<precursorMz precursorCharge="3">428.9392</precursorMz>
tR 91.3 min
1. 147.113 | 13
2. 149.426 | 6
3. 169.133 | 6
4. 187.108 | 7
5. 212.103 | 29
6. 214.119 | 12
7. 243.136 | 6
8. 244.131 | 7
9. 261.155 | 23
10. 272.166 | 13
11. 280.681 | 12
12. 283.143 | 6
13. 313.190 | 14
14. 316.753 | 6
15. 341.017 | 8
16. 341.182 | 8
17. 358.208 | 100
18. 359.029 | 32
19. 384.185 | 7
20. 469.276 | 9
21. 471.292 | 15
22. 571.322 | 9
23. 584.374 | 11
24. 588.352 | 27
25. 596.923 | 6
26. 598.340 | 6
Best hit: FKVNVLLIPNK (99%)
Modifications: none
Matched intensity: 67%
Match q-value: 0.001
Species: Cupriavidus metallidurans
Measured neutral mass: 1283.796 Da
Stretches of unproven order: F1-V5
Ion assignments: y1 (147.113); internal-PN (212.103); internal-VN (214.119); y2-NH3 (244.131); y2 (261.155); internal-VNV (313.190); y3-NH3 (341.182); y3 (358.208); y4 (471.292); b5-NH3 (571.322); y5 (584.374); b5 (588.352)

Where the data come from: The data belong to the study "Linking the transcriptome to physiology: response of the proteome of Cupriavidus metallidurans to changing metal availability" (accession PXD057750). The sample derives from Cupriavidus metallidurans CH34. Conditions of this sample: medium: Tris-buffered mineral salt medium with sodium gluconate. Cleaved with trypsin. MS instrument: Orbitrap Exploris 480 | fragmentation: HCD.